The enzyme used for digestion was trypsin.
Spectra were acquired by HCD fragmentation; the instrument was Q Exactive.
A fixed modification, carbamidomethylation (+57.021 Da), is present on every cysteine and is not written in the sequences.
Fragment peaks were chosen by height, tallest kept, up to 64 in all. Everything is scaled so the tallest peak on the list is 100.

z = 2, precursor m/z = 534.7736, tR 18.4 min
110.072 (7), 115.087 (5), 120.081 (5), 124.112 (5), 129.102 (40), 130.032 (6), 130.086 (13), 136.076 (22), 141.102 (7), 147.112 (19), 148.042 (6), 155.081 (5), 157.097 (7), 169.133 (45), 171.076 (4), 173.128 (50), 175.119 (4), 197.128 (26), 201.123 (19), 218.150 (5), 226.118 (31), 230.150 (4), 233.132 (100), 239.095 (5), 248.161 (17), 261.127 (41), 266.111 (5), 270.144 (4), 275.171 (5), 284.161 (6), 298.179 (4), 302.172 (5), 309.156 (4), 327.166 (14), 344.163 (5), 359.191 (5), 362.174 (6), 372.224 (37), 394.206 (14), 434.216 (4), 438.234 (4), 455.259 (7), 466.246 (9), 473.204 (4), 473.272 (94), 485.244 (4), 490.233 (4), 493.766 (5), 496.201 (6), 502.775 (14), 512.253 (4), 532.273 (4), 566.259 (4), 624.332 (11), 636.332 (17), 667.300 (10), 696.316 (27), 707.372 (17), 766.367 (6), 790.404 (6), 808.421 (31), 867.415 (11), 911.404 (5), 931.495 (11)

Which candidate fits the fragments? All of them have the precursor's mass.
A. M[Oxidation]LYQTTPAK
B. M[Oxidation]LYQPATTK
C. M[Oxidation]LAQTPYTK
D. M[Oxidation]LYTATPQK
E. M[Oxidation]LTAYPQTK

It's E: M[Oxidation]LTAYPQTK. The counts of b and y ions that match are 4 for A, 4 for B, 4 for C, 6 for D and 8 for E.

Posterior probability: 99%
Peaks accounted for: 233.132 = a2, 473.272 = y4, 261.127 = b2, 129.102 = y1-H2O, 808.421 = y7, 226.118 = internal-PQ, 197.128 = b2-CH4SO, 136.076 = immonium Y, 147.112 = y1, 248.161 = y2, 707.372 = y6, 636.332 = y5, 327.166 = internal-PQT, 502.775 = p-CH4SO 2+, 130.086 = y1-NH3, 455.259 = y4-H2O, 790.404 = y7-H2O, 362.174 = b3, 359.191 = y3-NH3, 344.163 = b3-H2O, 230.150 = y2-H2O, 490.233 = internal-YPQT, 532.273 = b5-CH4SO, 298.179 = b3-CH4SO, 309.156 = internal-PQT-H2O